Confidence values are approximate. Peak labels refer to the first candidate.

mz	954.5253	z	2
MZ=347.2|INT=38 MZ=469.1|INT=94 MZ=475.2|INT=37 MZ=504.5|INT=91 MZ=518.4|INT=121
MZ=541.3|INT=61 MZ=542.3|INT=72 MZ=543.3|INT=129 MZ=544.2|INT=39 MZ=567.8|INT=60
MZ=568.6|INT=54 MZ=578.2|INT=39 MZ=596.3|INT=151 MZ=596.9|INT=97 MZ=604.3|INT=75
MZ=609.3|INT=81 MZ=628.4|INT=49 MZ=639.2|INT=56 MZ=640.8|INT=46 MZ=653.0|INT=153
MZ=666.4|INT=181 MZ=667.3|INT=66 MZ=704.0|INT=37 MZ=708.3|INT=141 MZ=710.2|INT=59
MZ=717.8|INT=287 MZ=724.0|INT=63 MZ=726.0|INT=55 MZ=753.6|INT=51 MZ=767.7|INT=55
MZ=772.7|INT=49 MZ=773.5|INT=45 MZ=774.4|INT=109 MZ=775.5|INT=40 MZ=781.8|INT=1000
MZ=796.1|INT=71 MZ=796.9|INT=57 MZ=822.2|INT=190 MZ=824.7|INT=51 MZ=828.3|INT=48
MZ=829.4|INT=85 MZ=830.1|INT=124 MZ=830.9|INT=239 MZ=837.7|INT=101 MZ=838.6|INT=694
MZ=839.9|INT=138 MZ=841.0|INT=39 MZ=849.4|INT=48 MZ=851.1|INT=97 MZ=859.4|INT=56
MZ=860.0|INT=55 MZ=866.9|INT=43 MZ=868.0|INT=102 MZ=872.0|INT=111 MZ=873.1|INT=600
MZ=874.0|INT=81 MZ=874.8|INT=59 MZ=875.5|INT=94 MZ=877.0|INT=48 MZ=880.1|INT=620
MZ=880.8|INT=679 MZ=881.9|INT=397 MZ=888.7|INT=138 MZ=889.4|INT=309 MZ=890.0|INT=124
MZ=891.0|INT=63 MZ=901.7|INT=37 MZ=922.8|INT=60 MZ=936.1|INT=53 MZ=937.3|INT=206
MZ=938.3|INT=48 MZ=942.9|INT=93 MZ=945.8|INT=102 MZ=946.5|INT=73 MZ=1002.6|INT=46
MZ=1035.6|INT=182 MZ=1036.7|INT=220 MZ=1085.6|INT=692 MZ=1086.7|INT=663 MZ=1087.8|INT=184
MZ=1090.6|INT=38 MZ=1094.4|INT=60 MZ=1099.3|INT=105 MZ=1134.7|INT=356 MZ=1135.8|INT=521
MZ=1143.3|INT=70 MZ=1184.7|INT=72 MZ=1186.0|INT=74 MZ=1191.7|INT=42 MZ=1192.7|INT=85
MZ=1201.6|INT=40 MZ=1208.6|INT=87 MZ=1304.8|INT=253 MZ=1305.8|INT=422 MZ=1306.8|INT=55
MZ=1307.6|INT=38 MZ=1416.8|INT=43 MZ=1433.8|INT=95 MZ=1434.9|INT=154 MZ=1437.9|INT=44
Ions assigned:
| m/z | ion |
|---|---|
| 347.2 | y3 +LSQ |
| 475.2 | y4 +Q |
| 604.3 | y5 +E |
| 774.4 | y7 +GI |
| 609.3 | b3 +(+229.16)-LEH |
| 708.3 | b4 +V |
| 1035.6 | b7 +NNV |
| 518.4 | b7++ |
| 1134.7 | b8 +V |
| 1191.7 | b9 +G |
| 1304.8 | b10 +I |
| 653.0 | b10++ |
| 1433.8 | b11 +E |
| 781.8 | b12++ +Q |
| 1416.8 | b11-NH3 |
| 945.8 | precursor-H2O++ |
| 775.5 | y7 13C |
Rank 1: (+229.16)-LEHVNNVVGIEQLSQ - 0.99
Mods: a TMT 6/10/11-plex tag on the N-terminus; Chemical formula: C80[13C]4H139N22[15N]O27; Mass error: +2.4 ppm; Intensity explained: 20%; Observed mass: 1907.036 Da

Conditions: The sample derives from Paratrimastix pyriformis. Conditions of this sample: material: cells; tmt channels: differential centrifugation subcellular fractions (LOPIT). Proteins were proteolysed with trypsin. Mass spectrometer Orbitrap Fusion, fragmentation CID. MS2 resolution: low (0.5 m/z tolerance).